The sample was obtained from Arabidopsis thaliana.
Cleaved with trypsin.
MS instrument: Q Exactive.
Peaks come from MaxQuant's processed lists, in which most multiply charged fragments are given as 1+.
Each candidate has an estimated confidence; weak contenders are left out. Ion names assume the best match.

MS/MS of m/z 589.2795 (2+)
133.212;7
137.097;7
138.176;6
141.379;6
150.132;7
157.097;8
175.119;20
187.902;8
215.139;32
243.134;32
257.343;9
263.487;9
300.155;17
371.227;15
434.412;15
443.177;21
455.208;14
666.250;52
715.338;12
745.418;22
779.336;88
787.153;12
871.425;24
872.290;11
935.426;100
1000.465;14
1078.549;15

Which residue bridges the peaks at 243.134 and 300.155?
A residue mass of 57.021, that of glycine (G), matches the observed gap of 57.021.

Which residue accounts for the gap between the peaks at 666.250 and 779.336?
The gap comes to 113.086. The residue that fits is leucine or isoleucine (L/I), residue mass 113.084.

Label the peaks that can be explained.
175.119 [y1], 666.250 [y5], 779.336 [y6], 935.426 [y8], 243.134 [b2], 300.155 [b3], 715.338 [y6-CH4SO], 871.425 [y8-CH4SO], 1000.465 [y9-CH4SO], 215.139 [a2], 157.097 [internal-GV]

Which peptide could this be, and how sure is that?
LEGVINDM[Oxidation]DR, 0.99